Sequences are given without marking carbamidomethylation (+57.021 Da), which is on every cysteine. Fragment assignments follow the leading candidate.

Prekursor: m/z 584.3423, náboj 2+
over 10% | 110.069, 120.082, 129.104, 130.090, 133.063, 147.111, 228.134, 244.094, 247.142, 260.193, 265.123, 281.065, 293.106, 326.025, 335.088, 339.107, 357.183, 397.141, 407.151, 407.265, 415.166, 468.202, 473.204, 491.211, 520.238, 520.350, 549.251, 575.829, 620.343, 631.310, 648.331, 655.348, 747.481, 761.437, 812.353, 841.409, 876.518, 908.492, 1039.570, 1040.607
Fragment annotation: imm. F at 120.082 | y1-H2O at 129.104 | y1 at 147.111 | y2 at 260.193 | y3 at 407.265 | int. YENI at 520.238 | y4 at 520.350 | precursor-NH3^2 at 575.829 | a5 at 620.343 | b5-NH3 at 631.310 | b5 at 648.331 | y6 at 747.481 | y7 at 876.518 | b7 at 908.492 | y8 at 1039.570
Candidates, best first:
- KYENIIFLK (99%)
PTMs: none
Chemical formula: C57H90N12O14
Error: +0.1 ppm
Explained intensity: 45%
Bond coverage: 7 of 8

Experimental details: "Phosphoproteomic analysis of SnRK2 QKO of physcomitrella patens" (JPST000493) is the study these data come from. Sample details: organism: Physcomitrella patens. Proteins were digested with trypsin. Measurements were performed with TripleTOF 5600 as the instrument.